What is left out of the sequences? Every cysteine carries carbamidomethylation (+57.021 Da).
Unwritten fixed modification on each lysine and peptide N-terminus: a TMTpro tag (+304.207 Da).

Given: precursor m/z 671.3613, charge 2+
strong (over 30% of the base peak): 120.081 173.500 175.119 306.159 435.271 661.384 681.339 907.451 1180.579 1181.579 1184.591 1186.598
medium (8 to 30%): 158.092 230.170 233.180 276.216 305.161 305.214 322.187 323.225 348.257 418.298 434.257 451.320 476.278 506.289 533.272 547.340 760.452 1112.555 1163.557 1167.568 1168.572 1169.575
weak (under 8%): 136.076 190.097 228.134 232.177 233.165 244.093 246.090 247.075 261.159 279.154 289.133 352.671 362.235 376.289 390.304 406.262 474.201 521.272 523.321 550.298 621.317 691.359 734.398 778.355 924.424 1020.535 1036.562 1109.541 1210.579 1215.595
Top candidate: LQDVFEMR - high, 98%
Molecular formula: C53[13C]7H97N13[15N]2O17S | Precursor error: -0.2 ppm | Bond coverage: 5 of 7 | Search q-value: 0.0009 | Observed mass: 1340.708 Da | Residues the ladder does not order: Q2-D3, F5-E6
Annotated peaks:
| m/z | ion |
|---|---|
| 175.12 | y1 |
| 306.16 | y2 |
| 681.34 | y5 |
| 924.42 | y7 |
| 418.30 | b1 |
| 661.38 | b3 |
| 760.45 | b4 |
| 1036.56 | b6 |
| 158.09 | y1-NH3 |
| 289.13 | y2-NH3 |
| 778.36 | y6-H2O |
| 390.30 | a1 |
| 120.08 | Imm-F |
| 305.21 | tag ion |

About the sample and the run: Sample species: Rattus norvegicus. Sample conditions: material: whole brain. Cleavage enzyme: trypsin. Mass spectrometer Orbitrap Fusion, fragmentation HCD.